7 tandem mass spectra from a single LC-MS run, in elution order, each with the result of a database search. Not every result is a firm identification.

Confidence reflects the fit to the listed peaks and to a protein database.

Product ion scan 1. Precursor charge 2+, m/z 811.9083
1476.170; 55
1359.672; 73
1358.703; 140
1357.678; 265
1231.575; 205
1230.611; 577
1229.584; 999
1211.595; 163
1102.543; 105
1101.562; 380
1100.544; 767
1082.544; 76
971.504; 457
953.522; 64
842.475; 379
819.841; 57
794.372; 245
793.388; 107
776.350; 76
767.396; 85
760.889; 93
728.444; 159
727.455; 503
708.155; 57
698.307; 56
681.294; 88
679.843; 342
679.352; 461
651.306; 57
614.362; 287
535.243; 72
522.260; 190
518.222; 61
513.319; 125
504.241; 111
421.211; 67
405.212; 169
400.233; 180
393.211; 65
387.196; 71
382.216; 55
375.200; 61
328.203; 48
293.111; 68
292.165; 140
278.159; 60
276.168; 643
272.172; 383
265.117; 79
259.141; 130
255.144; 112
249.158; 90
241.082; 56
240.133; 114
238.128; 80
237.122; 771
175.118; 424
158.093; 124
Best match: TYKEHLNSM[Oxidation]VVER with an M+1 precursor
Estimated probability: 65%
Peak annotations:
y1 +R	175.12
y9	1100.54
y10 +E	1229.58
y11 +K	1357.68
y11++	679.35
y12++ +Y	760.89
b2 +TY	265.12
b3 +K	393.21
b4 +E	522.26
y1-NH3	158.09
y9-H2O	1082.54
y10-H2O	1211.60
b3-H2O	375.20
b4-H2O	504.24
b11-NH3++	651.31
a2	237.12
a2 isotope	238.13

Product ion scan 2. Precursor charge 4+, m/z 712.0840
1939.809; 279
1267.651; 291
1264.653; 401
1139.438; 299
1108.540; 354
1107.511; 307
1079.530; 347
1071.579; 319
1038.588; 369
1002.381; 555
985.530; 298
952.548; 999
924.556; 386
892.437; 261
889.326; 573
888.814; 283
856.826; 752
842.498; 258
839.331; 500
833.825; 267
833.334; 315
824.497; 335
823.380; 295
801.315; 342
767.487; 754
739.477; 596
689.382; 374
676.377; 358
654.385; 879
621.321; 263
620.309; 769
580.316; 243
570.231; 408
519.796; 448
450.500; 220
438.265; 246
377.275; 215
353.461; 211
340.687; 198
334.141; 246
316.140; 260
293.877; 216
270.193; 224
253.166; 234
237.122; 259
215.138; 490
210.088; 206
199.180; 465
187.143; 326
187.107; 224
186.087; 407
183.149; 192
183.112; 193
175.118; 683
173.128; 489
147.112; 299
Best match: IRPISSIGQVQSYM[Oxidation]EHYC[Carbamidomethyl]NSSTDR with an M+1 precursor
Estimated probability: 90%
Modifications: oxidation on M14 and carbamidomethylation on C18
Peak annotations:
y1 +R	175.12
y7	839.33
y8 +Y	1002.38
y9 +H	1139.44
y9++	570.23
b2 +IR	270.19
b6	654.39
b7 +I	767.49
b8 +G	824.50
b9 +Q	952.55
b2-NH3	253.17
a7	739.48
a9	924.56

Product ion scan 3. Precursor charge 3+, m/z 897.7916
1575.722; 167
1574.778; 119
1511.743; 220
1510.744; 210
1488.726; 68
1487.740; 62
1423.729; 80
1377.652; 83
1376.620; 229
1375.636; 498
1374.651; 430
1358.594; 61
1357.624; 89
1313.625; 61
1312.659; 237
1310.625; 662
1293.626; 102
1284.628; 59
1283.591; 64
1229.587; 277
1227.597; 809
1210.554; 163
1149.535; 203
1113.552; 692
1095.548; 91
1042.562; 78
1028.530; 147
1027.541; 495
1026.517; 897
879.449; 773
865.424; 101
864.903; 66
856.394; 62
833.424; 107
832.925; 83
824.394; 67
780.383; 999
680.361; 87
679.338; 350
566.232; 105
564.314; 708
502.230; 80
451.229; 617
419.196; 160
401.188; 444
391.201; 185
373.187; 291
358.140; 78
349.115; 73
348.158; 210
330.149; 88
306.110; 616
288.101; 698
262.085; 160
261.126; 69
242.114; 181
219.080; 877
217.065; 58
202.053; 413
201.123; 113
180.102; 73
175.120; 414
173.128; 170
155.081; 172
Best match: TGEVLISENVVASIQPAEGSFEGDLK with an M+2 precursor
Estimated probability: 40%
Other candidates: SFRSLSYIPSTFPPLRYLC[Carbamidomethyl]SGSR - 20%
Peak annotations (best match):
y11	1149.54
y21++	1095.55
b10	1042.56
y17-NH3++	865.42

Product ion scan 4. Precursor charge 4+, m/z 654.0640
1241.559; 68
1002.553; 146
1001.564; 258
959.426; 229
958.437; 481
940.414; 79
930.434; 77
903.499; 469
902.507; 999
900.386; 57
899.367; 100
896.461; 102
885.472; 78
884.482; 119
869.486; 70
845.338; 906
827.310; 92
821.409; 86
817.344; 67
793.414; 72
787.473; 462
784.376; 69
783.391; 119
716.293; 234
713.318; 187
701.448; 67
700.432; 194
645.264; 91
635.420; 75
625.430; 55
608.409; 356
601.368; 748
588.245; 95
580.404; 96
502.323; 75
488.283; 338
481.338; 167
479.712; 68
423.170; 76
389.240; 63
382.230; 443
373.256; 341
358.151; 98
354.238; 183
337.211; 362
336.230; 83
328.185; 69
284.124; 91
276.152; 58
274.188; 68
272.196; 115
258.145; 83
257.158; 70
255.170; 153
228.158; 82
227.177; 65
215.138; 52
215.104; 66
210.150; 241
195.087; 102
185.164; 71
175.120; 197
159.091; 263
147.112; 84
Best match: KPEQDDWESGLHAMEC[Propionamide]ALLLEK
Estimated probability: 30%
Peak annotations:
y1 +K	147.11
y2 +E	276.15
y3 +L	389.24
y4 +L	502.32
y14++	793.41
b6	713.32
y2-H2O	258.15
W immonium	159.09

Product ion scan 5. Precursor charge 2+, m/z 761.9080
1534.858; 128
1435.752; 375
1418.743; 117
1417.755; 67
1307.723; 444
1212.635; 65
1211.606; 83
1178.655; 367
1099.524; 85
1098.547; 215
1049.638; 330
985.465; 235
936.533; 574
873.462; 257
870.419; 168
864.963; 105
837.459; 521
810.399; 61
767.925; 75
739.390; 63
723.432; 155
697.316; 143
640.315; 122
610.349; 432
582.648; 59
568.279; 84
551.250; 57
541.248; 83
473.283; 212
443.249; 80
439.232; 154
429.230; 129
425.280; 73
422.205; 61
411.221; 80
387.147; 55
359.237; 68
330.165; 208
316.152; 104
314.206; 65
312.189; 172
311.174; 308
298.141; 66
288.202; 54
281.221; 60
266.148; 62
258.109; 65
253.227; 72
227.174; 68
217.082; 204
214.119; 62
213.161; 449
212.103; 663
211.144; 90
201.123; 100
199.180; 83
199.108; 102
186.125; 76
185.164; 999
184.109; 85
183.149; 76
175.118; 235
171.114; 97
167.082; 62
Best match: TPLLLDMVVHNDR
Estimated probability: 90%
Modifications: none
Peak annotations:
y1 +R	175.12
y4 +HND	541.25
y5 +V	640.32
y6 +V	739.39
y7 +M	870.42
y8 +D	985.47
y9 +L	1098.55
y10 +L	1211.61
b2 +TP	199.11
b3 +L	312.19
b4 +L	425.28
a2	171.11

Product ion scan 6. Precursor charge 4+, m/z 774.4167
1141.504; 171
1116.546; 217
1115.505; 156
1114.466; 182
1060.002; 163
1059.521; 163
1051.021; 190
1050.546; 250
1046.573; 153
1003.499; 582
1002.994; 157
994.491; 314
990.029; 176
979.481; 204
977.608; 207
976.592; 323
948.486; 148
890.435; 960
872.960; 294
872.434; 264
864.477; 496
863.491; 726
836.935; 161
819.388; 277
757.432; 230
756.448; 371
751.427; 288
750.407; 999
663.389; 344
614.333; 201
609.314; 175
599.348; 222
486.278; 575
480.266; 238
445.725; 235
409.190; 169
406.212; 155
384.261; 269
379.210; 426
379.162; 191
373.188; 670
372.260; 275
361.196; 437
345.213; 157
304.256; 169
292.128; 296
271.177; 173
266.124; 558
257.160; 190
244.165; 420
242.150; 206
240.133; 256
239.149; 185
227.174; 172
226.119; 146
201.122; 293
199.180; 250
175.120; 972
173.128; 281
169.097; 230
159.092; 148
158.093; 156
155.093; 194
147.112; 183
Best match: HQLPLDDALLSFAHANC[Carbamidomethyl]TLIISYQKPK with an M+1 precursor
Estimated probability: 95%
Modifications: carbamidomethylation on C17
Peak annotations:
y1 +K	147.11
y2 +P	244.17
y3 +K	372.26
y5 +YQ	663.39
y6 +S	750.41
y7 +I	863.49
y8 +I	976.59
y14++	836.94
b2 +HQ	266.12
b3 +L	379.21
b7	819.39
b8 +A	890.44
b8++	445.73
b16++	872.43
b18++ +C[Carbamidomethyl]T	1002.99
b19++ +L	1059.52
y4-NH3++	242.15
b3-H2O	361.20
b19-NH3++	1051.02
internal SYQ	379.16
b18++ isotope	1003.50

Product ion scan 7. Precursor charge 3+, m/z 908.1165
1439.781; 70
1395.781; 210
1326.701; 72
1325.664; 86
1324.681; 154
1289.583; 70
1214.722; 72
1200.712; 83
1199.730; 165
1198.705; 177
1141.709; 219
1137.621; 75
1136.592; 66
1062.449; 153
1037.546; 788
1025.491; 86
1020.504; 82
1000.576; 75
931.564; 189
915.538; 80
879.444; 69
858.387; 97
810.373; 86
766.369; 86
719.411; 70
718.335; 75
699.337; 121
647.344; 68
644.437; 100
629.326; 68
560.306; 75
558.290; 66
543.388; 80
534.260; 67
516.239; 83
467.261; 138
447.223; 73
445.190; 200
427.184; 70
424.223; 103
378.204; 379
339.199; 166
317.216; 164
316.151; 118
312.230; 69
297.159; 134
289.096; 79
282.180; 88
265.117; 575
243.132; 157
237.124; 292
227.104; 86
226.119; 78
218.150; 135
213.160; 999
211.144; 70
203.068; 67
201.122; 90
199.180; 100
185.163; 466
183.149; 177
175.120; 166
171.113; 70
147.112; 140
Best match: SDLEIIFNAIDTDHSGLISVEEFR with an M+2 precursor
Estimated probability: 75%
Other candidates: SDLEIIFN[Deamidated]AIDTDHSGLISVEEFR with an M+1 precursor - 10%
Peak annotations (best match):
y1 +R	175.12
y3++ +EF	226.12
y6 +SVE	766.37
y7 +I	879.44
y10 +SGL	1136.59
y18++	1025.49
b2 +SD	203.07
b3 +L	316.15
b4 +E	445.19
b4-H2O	427.18

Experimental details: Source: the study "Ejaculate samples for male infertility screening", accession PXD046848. Organism of origin: Homo sapiens. Conditions of this sample: material: spermatozoa; clinical group: healthy normozoospermic fertile. Proteolysis: trypsin. The instrument in this experiment was Q Exactive HF.